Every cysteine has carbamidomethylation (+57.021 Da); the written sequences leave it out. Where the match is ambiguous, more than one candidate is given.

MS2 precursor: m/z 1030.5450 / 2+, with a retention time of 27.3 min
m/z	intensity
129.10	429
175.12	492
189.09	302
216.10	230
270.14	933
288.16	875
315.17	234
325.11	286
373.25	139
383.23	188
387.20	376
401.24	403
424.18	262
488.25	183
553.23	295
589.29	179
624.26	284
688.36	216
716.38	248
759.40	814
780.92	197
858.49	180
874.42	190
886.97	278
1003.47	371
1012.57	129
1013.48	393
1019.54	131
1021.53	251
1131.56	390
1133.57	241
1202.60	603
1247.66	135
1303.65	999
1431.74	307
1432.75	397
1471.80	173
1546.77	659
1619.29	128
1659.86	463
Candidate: TSVILDKTAKEDAVTTPDR
How sure: near certain
Modified residues: none; Molecular formula: C87H150N24O33; Theoretical neutral mass: 2059.0797 Da; Error: -2.1 ppm; Backbone bonds with an ion: 16 of 18; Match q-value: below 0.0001; Stretches of unproven order: T1-S2, P17-D18
Peak identities:
175.12	y(1)
387.20	y(3)
488.25	y(4)
589.29	y(5)
688.36	y(6)
759.40	y(7)
874.42	y(8)
1003.47	y(9)
1131.56	y(10)
1202.60	y(11)
1303.65	y(12)
1431.74	y(13)
716.38	y(13)²⁺
1546.77	y(14)
1659.86	y(15)
886.97	y(16)²⁺
189.09	b(2)
288.16	b(3)
401.24	b(4)
858.49	b(8)
1471.80	b(14)
270.14	b(3)-H2O
383.23	b(4)-H2O
373.25	a(4)
1021.53	precursor-H2O²⁺
1432.75	y(13) 13C

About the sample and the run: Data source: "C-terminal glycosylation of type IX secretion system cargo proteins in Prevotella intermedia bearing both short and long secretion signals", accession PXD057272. The sample derives from Prevotella intermedia ATCC 25611 = DSM 20706. The sample: strain: ATCC 25611; medium: brain-heart infusion and tryptic soy broth with hemin, vitamin K and cysteine; time: 24 h growth. The protease here was trypsin. Data were collected on Orbitrap Fusion Lumos.